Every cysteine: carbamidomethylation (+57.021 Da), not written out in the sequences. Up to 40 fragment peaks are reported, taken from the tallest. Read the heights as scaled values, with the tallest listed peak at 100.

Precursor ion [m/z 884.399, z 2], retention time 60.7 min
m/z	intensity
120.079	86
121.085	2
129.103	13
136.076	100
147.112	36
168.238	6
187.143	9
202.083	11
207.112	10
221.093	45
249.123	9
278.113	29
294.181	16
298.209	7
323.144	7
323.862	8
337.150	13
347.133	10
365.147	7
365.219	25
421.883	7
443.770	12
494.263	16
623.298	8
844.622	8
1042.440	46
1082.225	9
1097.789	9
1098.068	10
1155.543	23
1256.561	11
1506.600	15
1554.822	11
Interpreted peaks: 147.11 -> y(1) | 294.18 -> y(2) | 365.22 -> y(3) | 494.26 -> y(4) | 623.30 -> y(5) | 1042.44 -> y(9) | 1155.54 -> y(10) | 1256.56 -> y(11) | 221.09 -> b(2) | 278.11 -> b(3) | 365.15 -> b(4) | 129.10 -> y(1)-H2O | 347.13 -> b(4)-H2O | 337.15 -> a(4) | 202.08 -> int(SN) | 249.12 -> int(FT) | 120.08 -> immonium F | 136.08 -> immonium Y
Putative IDs: {"YGGSFTISNSMEEAFK": 0.99}
Modifications: none | Chemical formula: C78H114N18O27S | Monoisotopic mass: 1766.7822 Da | Bonds covered: 11 of 15 | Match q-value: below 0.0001 | Observed mass: 1766.783 Da | Order taken from the database: Y1-G2, S8-M11

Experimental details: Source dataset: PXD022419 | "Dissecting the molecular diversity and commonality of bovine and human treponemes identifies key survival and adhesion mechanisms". Sample conditions: material: cell pellet. Protein digestion was performed with trypsin. The measurements were made on Q Exactive.